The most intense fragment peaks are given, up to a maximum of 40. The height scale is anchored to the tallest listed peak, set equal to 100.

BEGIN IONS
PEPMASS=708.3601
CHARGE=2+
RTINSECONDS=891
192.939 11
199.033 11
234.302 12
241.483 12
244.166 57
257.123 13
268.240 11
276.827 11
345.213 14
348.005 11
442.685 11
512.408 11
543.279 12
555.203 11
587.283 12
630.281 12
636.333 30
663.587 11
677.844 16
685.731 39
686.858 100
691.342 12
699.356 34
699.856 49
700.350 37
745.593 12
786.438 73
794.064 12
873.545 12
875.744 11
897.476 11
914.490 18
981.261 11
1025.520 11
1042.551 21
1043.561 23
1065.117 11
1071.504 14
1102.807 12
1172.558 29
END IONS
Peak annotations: 244.166 = y2, 345.213 = y3, 786.438 = y7, 914.490 = y8, 1042.551 = y9, 636.333 = y11^2, 630.281 = b5, 1071.504 = b9, 1172.558 = b10, 897.476 = y8-NH3, 1025.520 = y9-NH3, 699.356 = precursor-H2O^2, 699.856 = precursor-NH3^2, 257.123 = internal QQ, 543.279 = internal PSKET, 1043.561 = y9 isotope
Rank 1: [Carbamyl]-TTQQQPSKETPK
Conf.: moderate, 80%
Measured neutral mass: 1414.706 Da

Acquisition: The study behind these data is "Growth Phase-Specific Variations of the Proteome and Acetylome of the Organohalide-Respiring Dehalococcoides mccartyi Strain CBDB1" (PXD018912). Sample species: Dehalococcoides mccartyi CBDB1. Experimental condition: strain: CBDB1; material: cells; medium: carbonate-buffered synthetic medium with acetate, hydrogen and 1,2,3-trichlorobenzene. The protease used was trypsin.